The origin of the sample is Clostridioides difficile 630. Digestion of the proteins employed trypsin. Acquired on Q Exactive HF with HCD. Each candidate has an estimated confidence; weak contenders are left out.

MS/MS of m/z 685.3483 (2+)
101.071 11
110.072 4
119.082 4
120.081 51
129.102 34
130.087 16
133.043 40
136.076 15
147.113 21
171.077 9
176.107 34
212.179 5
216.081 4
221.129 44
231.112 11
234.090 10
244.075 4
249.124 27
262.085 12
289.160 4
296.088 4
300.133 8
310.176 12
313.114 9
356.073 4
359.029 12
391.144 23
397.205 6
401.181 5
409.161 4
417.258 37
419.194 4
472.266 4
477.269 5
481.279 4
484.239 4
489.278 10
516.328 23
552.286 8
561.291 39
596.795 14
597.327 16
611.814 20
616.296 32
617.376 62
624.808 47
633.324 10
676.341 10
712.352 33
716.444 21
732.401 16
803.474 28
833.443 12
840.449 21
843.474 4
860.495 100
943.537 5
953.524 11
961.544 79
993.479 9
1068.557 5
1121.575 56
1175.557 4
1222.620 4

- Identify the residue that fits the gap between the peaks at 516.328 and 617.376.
  Difference 101.048, in line with threonine (T) (residue mass 101.048).

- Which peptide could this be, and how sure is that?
  FTC(+57.02)TGSVTVGGRK
P(correct): 99%

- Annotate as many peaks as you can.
  147.11: y1, 417.26: y4, 516.33: y5, 617.38: y6, 716.44: y7, 803.47: y8, 860.50: y9, 961.54: y10, 481.28: y10²⁺, 1121.58: y11, 561.29: y11²⁺, 1222.62: y12, 611.81: y12²⁺, 249.12: b2, 129.10: y1-H2O, 130.09: y1-NH3, 843.47: y9-NH3, 943.54: y10-H2O, 472.27: y10-H2O²⁺, 552.29: y11-H2O²⁺, 231.11: b2-H2O, 391.14: b3-H2O, 221.13: a2, 676.34: precursor-H2O²⁺, 234.09: int(TC(+57.02)-CO), 244.08: int(TC(+57.02)-H2O), 262.09: int(TC(+57.02)), 120.08: immonium F, 133.04: immonium C(cam)

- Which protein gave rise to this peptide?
  Stage V sporulation protein D (Sporulation-specific penicillin-binding protein) (spoVD, Q182Z0), residues 333 to 345.

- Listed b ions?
  b2.